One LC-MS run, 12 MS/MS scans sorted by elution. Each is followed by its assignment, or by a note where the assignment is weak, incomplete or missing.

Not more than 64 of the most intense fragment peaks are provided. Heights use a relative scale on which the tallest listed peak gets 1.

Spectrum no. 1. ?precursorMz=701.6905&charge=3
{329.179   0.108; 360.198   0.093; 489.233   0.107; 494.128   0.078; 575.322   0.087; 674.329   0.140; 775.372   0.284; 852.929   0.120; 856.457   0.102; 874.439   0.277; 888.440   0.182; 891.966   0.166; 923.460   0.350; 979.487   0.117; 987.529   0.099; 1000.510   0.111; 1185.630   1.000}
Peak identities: y11 (1185.630); y18++ (923.460); y7 (775.372); y8 (874.439); y6 (674.329); b4 (329.179); y4 (489.233); y9 (987.529); y3 (360.198)
Leading candidate: SAVAAM(+15.99)EGGKPTIVTNAEGQR
Probability correct: 90%
Competing matches: nothing close
Cleavage: one end was not made by the enzyme

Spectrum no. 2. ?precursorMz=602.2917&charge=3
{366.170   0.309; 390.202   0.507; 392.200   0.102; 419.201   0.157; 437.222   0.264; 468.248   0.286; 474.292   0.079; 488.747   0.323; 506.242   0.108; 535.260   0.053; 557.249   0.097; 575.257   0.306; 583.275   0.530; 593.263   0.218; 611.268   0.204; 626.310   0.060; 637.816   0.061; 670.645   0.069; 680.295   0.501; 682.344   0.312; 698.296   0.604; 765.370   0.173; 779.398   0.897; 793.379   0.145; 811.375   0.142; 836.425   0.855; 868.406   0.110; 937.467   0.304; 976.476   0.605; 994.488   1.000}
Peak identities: y10 (994.488); y7 (779.398); y8 (836.425); y10-H2O (976.476); b6 (698.296); y5 (583.275); y7++ (390.202); y10-H2O++ (488.747); y6 (682.344); y9 (937.467); y4 (468.248); b4 (437.222); b5 (611.268); b7 (811.375); b8 (868.406)
Leading candidate: EHVAC(+71.04)SIGTGPVDSAYK
Probability correct: 50%
Competing matches: nothing close

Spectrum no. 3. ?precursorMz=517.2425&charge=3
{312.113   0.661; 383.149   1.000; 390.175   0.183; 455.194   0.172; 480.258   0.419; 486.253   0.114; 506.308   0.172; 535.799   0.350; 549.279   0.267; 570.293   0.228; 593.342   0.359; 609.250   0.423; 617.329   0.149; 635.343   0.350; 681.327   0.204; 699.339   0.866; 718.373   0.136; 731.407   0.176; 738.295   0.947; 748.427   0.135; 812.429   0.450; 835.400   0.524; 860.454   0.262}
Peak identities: b3 (383.149); b6 (738.295); y5 (699.339); b2 (312.113); y6 (812.429); b5 (609.250); y5-CH4SO (635.343); y4 (570.293); y5-H2O (681.327); y6-CH4SO (748.427)
Leading candidate: C(+71.04)HAPEEIEM(+15.99)IYK
Probability correct: 75%
Competing matches: nothing close

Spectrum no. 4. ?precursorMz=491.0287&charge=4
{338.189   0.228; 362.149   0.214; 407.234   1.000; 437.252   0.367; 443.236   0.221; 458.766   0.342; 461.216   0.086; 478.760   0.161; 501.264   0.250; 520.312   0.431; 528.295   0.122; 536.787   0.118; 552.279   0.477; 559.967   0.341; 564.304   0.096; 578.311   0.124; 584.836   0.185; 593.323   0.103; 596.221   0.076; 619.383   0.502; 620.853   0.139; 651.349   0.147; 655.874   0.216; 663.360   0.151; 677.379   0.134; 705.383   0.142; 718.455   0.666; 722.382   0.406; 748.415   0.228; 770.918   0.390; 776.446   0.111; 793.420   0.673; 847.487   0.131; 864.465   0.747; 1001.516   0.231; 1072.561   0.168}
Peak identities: y8 (864.465); y7 (793.420); y4 (552.279); y6 (722.382); y14++ (770.918); y3 (437.252); y15+++ (559.967); y9++ (501.264); y9 (1001.516); b13++ (655.874); b11++ (584.836); y10 (1072.561); b6 (663.360); y5 (651.349); y13-NH3++ (705.383); y10++ (536.787); b7 (776.446); y11++ (593.323)
Leading candidate: IVAHNQLLAHAAAVDVYR
Probability correct: 90%
Competing matches: nothing close
Cleavage: one end was not made by the enzyme

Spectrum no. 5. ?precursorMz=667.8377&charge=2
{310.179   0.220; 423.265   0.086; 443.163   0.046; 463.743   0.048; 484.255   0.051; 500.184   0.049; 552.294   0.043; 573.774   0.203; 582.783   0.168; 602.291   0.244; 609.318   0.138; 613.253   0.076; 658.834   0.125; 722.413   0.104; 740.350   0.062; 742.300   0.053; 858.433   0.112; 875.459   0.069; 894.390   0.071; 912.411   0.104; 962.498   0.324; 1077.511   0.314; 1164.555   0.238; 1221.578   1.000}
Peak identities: y11 (1221.578); y8 (962.498); y9 (1077.511); y11-H2O++ (602.291); y10 (1164.555); y2 (310.179); y10-H2O++ (573.774); y10++ (582.783); y5 (609.318); p-H2O++ (658.834); y7-NH3 (858.433); y6 (722.413); b9 (912.411); y3 (423.265); b6 (613.253); b9-H2O (894.390); y7 (875.459); y4 (552.294)
Leading candidate: IGSDSH(+15.99)IGEIYK
Probability correct: 90%
Competing matches: nothing close

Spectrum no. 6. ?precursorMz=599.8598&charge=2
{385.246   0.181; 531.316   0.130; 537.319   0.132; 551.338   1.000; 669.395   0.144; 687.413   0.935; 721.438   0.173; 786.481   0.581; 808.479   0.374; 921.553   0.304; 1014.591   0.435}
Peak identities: y7 (687.413); y8 (786.481); y10 (1014.591); b10-H2O (921.553); y7-H2O (669.395); y5 (531.316)
Leading candidate: LADLVGVTLGP(+15.99)K
Probability correct: 35%
Competing matches: nothing close

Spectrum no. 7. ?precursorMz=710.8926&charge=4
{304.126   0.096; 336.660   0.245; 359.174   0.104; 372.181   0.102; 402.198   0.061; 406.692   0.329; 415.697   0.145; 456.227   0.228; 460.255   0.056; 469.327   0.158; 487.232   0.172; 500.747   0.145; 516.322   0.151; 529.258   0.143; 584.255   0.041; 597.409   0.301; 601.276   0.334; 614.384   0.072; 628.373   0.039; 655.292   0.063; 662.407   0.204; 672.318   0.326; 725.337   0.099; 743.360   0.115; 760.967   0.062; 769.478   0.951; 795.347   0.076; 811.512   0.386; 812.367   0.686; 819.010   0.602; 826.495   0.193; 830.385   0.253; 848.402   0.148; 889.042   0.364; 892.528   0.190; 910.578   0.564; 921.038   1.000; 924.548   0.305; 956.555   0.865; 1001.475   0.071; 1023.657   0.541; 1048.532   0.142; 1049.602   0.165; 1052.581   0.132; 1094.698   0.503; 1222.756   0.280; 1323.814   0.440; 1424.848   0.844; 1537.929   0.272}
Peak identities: y17++ (921.038); y14++ (769.478); y18++ (956.555); y13 (1424.848); b8-H2O (812.367); y15++ (819.010); y8 (910.578); y9 (1023.657); y10 (1094.698); y12 (1323.814); y7 (811.512); y17-CH4SO++ (889.042); b5 (601.276); b6 (672.318); y5 (597.409); y11 (1222.756); y14 (1537.929); b8 (830.385); y12++ (662.407); y16++ (892.528); b4 (487.232); y20++ (1049.602); b7 (743.360); b3 (359.174); b7-H2O (725.337); b6-NH3 (655.292); y14-NH3++ (760.967); TTQA internal (402.198); b5-NH3 (584.255)
Leading candidate: C(+71.04)ALQNAASVAGM(+15.99)VLTTQAIVVDKPKPK
Probability correct: 70%
Competing matches: nothing close

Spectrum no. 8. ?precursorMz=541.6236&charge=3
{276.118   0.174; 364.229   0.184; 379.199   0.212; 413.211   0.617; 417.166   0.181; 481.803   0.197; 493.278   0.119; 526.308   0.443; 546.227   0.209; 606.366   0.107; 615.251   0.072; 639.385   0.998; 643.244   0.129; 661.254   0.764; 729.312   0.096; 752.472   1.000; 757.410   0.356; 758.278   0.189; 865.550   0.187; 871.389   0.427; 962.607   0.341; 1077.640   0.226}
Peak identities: y6 (752.472); y5 (639.385); b5 (661.254); y3 (413.211); y4 (526.308); b7 (871.389); y8 (962.607); y9 (1077.640); b4 (546.227); y8++ (481.803); y7 (865.550); b5-H2O (643.244); LIHE internal (493.278)
Leading candidate: C(+57.02)E(+14.02)LEDPLILIHEK
Probability correct: 45%
Competing matches: C(+57.02)ELE(+14.02)DPLILIHEK, probability 40%
The peaks do not settle the modification site.

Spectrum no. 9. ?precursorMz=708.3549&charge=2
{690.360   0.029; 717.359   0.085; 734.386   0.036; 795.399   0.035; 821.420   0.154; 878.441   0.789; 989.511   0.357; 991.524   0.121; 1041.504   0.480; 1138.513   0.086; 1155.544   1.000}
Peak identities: y9 (1155.544); y7 (878.441); y8 (1041.504); y6 (821.420); y9-NH3 (1138.513); y5-NH3 (717.359); y5 (734.386)
Leading candidate: LFNYGSW(+31.99)EVLR
Probability correct: 85%
Competing matches: nothing close

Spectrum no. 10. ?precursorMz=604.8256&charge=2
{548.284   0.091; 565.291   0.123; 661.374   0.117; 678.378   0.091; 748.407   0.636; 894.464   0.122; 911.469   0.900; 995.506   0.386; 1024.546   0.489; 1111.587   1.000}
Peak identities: y9 (1111.587); y7 (911.469); y6 (748.407); y8 (1024.546); y5 (661.374); y4 (548.284)
Leading candidate: PSLYSLIEMR
Probability correct: 99%
Competing matches: nothing close

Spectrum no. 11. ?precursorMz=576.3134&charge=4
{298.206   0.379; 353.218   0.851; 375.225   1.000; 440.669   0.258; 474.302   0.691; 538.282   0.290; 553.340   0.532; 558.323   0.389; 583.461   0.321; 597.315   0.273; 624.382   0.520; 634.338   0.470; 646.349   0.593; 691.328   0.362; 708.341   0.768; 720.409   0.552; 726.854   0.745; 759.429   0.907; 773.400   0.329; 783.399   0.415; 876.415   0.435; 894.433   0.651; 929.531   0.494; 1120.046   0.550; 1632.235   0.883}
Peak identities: y3 (375.225); y7 (759.429); PAAL internal (353.218); y14++ (726.854); y4 (474.302); y8-H2O (894.433); b6 (553.340); b7 (624.382); y15++ (783.399); y13++ (691.328)
Leading candidate: ALLSPAALIAQNAGVEGEVVVEK + an aluminium ion in place of three protons (+23.958 Da) (site open)
Probability correct: 40%
Competing matches: nothing close

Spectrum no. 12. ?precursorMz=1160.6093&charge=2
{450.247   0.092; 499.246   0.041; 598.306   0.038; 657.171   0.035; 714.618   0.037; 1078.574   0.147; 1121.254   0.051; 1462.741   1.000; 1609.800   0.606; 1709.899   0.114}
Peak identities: y14 (1462.741); y15 (1609.800); y10 (1078.574); y4 (450.247)
Leading candidate: IALDQAVFPEGTPGFVLDGFAR
Probability correct: 60%
Competing matches: nothing close

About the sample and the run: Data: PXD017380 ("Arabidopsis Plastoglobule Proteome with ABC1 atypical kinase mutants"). The sample under study is from Arabidopsis thaliana. Sample details: strain: Col-0; time: 2.5 weeks growth; medium: soil, 16 hour photoperiod. Proteins were proteolysed with trypsin. Mass spectrometer: Q Exactive.